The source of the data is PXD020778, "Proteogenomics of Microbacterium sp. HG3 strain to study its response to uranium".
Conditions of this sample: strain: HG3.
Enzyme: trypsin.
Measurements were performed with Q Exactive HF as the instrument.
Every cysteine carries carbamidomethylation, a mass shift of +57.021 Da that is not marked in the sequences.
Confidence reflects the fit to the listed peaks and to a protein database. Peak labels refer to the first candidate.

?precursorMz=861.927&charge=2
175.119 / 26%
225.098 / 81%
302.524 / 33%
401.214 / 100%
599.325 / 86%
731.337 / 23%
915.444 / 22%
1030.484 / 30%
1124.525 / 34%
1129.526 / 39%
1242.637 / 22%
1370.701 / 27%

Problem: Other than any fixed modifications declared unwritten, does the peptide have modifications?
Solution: No, none to report.

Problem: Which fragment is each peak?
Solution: 175.12: y1 +R, 401.21: y3 +PE, 731.34: y7, 915.44: y9 +AI, 1030.48: y10 +D, 1242.64: y12 +IV, 1370.70: y13 +Q, 225.10: b2 +SH

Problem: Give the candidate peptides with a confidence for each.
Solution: SHQQIVDAIASGDPER
Estimated probability: 0.99

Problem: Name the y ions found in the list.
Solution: y1, y3, y7, y9, y10, y12 and y13.

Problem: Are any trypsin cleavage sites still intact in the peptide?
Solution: Missed cleavages: none.